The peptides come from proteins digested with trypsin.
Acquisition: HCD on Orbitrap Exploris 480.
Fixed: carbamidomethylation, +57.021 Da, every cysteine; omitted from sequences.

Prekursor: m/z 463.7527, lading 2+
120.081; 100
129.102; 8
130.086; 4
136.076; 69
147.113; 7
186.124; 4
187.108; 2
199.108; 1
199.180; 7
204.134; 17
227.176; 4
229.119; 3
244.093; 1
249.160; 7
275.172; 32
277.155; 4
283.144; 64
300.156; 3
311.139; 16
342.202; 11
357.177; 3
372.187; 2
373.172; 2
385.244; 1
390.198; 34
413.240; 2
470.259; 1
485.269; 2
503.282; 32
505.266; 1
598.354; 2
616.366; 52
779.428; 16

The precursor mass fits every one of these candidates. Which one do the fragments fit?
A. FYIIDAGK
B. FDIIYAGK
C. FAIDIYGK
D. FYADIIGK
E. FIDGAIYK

Choice A, FYIIDAGK.

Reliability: 99%
Peak identities:
- F immonium, 120.081
- Y immonium, 136.076
- a2, 283.144
- y6, 616.366
- y4, 390.198
- y5, 503.282
- y3, 275.172
- y2, 204.134
- b2, 311.139
- y7, 779.428
- internal-IID, 342.202
- y1-H2O, 129.102
- internal-YI-CO, 249.160
- y1, 147.113
- internal-II-CO, 199.180
- internal-II, 227.176
- internal-YI, 277.155
- y2-H2O, 186.124
- y1-NH3, 130.086
- internal-IDAG, 357.177
- internal-IDA, 300.156
- internal-ID, 229.119
- y5-H2O, 485.269
- y6-H2O, 598.354
- internal-IIDA, 413.240
- y4-H2O, 372.187
- y2-NH3, 187.108
- y4-NH3, 373.172
- internal-YIID, 505.266
- internal-DAG, 244.093